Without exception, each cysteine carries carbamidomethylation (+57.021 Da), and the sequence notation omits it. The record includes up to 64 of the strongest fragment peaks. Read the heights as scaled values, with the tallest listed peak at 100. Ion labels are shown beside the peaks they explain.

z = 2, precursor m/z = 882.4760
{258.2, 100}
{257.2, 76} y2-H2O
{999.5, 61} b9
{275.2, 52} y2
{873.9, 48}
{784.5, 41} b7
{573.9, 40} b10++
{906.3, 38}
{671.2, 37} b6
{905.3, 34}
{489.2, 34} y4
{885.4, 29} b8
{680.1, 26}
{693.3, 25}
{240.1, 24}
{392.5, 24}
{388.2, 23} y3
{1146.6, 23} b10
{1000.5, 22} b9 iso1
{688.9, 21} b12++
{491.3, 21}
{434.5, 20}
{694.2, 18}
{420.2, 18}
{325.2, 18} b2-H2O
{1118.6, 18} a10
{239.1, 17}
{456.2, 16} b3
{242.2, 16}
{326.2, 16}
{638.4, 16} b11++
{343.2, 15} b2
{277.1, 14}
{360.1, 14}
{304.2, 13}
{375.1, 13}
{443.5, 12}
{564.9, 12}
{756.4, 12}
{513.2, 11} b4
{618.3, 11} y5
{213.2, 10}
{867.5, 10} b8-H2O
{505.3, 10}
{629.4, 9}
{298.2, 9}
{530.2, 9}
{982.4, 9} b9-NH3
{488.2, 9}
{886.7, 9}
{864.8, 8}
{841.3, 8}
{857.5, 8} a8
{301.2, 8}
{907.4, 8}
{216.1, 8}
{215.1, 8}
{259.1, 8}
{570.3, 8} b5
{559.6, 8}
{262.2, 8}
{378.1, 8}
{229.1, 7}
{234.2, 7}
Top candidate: RWLGGTLTNFETIQK (very strong, 99%)
Intensity explained: 46% | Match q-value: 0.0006 | Species: Bacillus subtilis | Observed mass: 1762.937 Da | Peptide ends: one end was not made by the enzyme

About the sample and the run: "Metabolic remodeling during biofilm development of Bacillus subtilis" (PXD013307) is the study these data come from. The analysed material came from Bacillus subtilis subsp. subtilis NCIB 3610 = ATCC 6051 = DSM 10. The sample: strain: NCIB 3610; material: pellicle biofilm cells; time: 28 h. The peptides come from proteins digested with trypsin. The peptide ions were fragmented by HCD. The fragment scans are low resolution (about ±0.5 m/z).